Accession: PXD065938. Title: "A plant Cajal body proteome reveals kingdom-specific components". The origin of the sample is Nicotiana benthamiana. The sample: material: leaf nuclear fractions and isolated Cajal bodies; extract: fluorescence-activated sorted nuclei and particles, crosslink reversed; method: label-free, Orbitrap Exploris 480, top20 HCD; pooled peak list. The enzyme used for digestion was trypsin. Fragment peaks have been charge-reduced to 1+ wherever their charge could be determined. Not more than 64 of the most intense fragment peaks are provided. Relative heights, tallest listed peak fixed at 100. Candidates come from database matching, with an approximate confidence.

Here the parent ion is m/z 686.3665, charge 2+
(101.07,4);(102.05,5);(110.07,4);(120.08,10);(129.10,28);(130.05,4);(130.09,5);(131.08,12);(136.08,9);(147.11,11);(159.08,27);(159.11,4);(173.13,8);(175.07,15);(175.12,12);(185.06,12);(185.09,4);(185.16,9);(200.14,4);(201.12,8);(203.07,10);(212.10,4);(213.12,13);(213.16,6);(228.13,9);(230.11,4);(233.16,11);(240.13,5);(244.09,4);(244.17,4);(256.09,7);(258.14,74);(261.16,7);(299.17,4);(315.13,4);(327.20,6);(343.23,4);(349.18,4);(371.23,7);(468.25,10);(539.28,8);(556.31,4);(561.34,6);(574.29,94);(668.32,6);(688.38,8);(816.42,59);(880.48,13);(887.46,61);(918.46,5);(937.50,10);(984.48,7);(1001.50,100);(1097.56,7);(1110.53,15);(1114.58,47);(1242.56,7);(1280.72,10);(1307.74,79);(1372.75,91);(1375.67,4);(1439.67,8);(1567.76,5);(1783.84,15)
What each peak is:
ion	m/z
y_1	175.12
y_3	349.18
y_5	574.29
y_7	816.42
y_8	887.46
y_9	1001.50
y_10	1114.58
b_2	159.08
b_3	258.14
b_4	371.23
b_6	556.31
y_9-NH3	984.48
y_10-NH3	1097.56
b_3-H2O	240.13
b_5-NH3	468.25
b_6-NH3	539.28
b_7-NH3	668.32
a_2	131.08
a_4	343.23
int SS	175.07
int VL-CO	185.16
int LN-CO	200.14
int VL	213.16
int LN	228.13
int LNA	299.17
int NAE	315.13
int VLN	327.20
imm. Q	101.07
imm. E	102.05
Peptide: SAVLNAELPQSSR, probability 0.99
Modified residues: none; Monoisotopic mass: 1370.7154 Da; Observed mass: 1370.718 Da; Order not shown by the fragments: S1-A2, E7-L8, P9-Q10